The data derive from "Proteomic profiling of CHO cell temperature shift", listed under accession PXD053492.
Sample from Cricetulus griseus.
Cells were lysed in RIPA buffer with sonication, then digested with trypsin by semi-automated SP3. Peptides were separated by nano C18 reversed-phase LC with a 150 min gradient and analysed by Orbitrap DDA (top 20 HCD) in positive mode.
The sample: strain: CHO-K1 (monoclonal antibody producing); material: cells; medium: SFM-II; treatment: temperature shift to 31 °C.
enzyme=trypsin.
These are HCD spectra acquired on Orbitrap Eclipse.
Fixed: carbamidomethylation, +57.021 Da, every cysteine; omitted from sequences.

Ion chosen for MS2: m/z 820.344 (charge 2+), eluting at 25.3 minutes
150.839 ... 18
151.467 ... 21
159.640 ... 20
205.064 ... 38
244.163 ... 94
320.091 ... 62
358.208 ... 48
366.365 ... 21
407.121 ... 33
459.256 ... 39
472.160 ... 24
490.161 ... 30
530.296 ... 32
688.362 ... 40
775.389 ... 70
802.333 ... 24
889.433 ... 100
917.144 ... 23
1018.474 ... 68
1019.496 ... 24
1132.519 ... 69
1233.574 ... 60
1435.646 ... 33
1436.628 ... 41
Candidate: GM[Oxidation]DSTNENSSAATNPK
Chance of being right: 99%
Other contenders: none found
Monoisotopic mass: 1638.6791 Da
Neutral mass: 1638.673 Da
Assigned peaks:
y(2)	244.163
y(3)	358.208
y(4)	459.256
y(5)	530.296
y(7)	688.362
y(8)	775.389
y(9)	889.433
y(10)	1018.474
y(11)	1132.519
y(12)	1233.574
y(14)	1435.646
b(2)	205.064
b(3)	320.091
b(4)	407.121
b(5)-H2O	490.161